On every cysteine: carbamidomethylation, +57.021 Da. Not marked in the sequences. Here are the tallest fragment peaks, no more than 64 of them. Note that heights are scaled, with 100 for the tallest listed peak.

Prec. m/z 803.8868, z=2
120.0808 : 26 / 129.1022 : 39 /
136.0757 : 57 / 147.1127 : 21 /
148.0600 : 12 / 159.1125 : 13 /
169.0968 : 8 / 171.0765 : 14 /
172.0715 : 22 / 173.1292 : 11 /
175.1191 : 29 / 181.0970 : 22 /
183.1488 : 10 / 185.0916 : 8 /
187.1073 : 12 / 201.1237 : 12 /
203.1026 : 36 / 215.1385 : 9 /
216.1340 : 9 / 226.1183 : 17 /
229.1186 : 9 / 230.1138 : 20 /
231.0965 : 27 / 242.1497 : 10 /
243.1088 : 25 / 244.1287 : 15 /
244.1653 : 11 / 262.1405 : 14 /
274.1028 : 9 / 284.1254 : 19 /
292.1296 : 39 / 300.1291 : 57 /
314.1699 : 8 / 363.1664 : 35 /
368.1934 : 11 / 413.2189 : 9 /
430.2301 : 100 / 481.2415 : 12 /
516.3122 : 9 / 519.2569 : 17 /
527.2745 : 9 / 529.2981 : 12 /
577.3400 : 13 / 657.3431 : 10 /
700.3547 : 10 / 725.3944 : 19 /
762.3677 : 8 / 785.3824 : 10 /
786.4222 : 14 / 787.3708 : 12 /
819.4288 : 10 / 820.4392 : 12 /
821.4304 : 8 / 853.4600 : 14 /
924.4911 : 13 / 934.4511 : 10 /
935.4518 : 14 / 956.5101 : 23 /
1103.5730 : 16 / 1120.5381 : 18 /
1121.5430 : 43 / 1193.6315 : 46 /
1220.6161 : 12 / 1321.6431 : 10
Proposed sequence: TESDAFGEIQVPADK
Match probability: 99%
Close rivals: none
PTMs: none
Formula: C69H107N17O27
Monoisotopic mass: 1605.7522 Da
Intensity explained: 29%
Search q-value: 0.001
Observed mass: 1605.759 Da
Order not shown by the fragments: T1-E2, S3-A5, G7-Q10, P12-A13
Assigned peaks:
147.11 → y1
262.14 → y2
430.23 → y4
529.30 → y5
956.51 → y9
1103.57 → y10
231.10 → b2
129.10 → y1-18
244.13 → y2-18
203.10 → a2
274.10 → internal SDA
284.13 → internal PAD
120.08 → F immonium

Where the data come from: Organism: Sporothrix sp. The protease here was trypsin. Instrument: Orbitrap Exploris 480, HCD.